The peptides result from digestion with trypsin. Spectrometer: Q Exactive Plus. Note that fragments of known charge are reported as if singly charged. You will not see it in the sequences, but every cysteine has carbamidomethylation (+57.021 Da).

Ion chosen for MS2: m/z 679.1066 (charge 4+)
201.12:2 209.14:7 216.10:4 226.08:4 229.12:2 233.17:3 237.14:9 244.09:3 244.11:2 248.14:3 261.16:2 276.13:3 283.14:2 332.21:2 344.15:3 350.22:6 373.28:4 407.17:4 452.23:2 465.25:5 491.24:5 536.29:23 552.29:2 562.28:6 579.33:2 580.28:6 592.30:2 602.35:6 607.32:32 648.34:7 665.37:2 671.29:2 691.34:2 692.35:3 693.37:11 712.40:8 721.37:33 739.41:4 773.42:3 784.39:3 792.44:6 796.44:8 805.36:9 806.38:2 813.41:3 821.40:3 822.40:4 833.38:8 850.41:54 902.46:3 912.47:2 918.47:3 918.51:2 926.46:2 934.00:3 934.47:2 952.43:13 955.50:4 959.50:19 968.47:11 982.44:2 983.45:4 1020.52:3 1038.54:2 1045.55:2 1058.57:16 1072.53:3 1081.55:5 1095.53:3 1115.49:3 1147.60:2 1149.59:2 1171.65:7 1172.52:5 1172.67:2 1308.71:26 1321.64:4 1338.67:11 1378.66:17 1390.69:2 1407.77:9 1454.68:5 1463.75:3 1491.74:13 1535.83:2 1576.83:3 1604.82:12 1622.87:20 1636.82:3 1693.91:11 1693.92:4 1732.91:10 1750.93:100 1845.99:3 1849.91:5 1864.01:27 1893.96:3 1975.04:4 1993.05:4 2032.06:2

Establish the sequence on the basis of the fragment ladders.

For precursor m/z 679.1066 and charge 4+: neutral mass 2712.397 Da.

Reading from the C-terminal end, the y series starts at water plus a proton (19.018):
y 373.28: +354.26 = an unresolved gap
y 602.35: +229.07 = a gap that fits D + N (order open)
y 739.41: +137.06 = H
y 796.44: +57.03 = G
y 959.50: +163.06 = Y
y 1058.57: +99.07 = V
y 1171.65: +113.08 = L/I
y 1308.71: +137.06 = H
y 1407.77: +99.06 = V
y 1535.83: +128.06 = Q
y 1622.87: +87.04 = S
y 1693.91: +71.04 = A
y 1750.93: +57.02 = G
y 1864.01: +113.08 = L/I
y 1993.05: +129.04 = E
Interval from the last y ion to the full peptide (MH+): 720.35 = an unresolved gap

The b series goes from the N-terminus, and its starting value is a proton (1.007):
b2 237.14: +236.13 = a gap that fits H + V (order open)
b3 350.22: +113.08 = L/I
b4 465.25: +115.03 = D
b5 536.29: +71.04 = A
b6 607.32: +71.03 = A
b7 721.37: +114.05 = N
b8 850.41: +129.04 = E
b10 1020.52: +170.11 = a gap that fits A + V, or G + L/I (order open)

These steps get as far as {236.13}LDAANELGASQVHLVYGH{229.07}{354.26}, leaving the gaps open. Leu and Ile weigh the same, so both are written L.

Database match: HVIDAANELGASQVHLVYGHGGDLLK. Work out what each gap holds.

HV accounts for the 236.13 gap (calc. 236.127).
GGD accounts for the 229.07 gap (calc. 229.070).
LLK accounts for the 354.26 gap (calc. 354.263).
Peptide mass: 2712.398 Da (calculated).

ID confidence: almost certain
Interpreted peaks: internal ID-CO at 201.12; a2 at 209.14; internal SQ at 216.10; internal NE-H2O at 226.08; internal ID at 229.12; b2 at 237.14; internal NE at 244.09; b3-H2O at 332.21; b3 at 350.22; y3 at 373.28; internal SQVH at 452.23; b4 at 465.25; b5 at 536.29; y6 at 602.35; b6 at 607.32; a7 at 693.37; b7 at 721.37; y7 at 739.41; y8 at 796.44; b8-NH3 at 833.38; b8 at 850.41; y9 at 959.50; b10 at 1020.52; y10 at 1058.57; y11 at 1171.65; y12 at 1308.71; y13 at 1407.77; y14 at 1535.83; y15 at 1622.87; y16 at 1693.91; y17-H2O at 1732.91; y17 at 1750.93; y18-H2O at 1845.99; y18 at 1864.01; y19 at 1993.05